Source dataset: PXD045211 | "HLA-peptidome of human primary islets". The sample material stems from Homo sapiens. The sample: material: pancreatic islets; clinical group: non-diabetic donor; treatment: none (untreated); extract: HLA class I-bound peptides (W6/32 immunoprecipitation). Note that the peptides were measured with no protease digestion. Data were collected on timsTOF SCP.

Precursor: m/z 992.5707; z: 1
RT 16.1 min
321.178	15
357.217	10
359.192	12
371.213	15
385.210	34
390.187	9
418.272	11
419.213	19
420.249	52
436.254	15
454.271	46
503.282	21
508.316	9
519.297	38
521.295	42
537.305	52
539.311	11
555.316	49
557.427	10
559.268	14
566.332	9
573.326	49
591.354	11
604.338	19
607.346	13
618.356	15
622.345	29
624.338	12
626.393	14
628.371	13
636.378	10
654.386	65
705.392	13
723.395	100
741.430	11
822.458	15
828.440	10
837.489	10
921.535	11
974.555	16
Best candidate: AVVTTTVSSK (confident)
Modifications: none; Precursor error: +8.5 ppm; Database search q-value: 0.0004; From protein: Ankyrin repeat domain-containing protein 17 (ANKRD17, O75179); Location: 1641-1650; Species: Homo sapiens
Fragment annotation: 723.395 (y7) | 654.386 (b7-H2O) | 420.249 (y4) | 555.316 (b6-H2O) | 573.326 (b6) | 454.271 (b5-H2O) | 521.295 (y5) | 622.345 (y6) | 503.282 (y5-H2O) | 604.338 (y6-H2O) | 974.555 (precursor-H2O) | 822.458 (y8) | 321.178 (y3) | 705.392 (y7-H2O) | 921.535 (y9) | 741.430 (b8-H2O) | 828.440 (b9-H2O)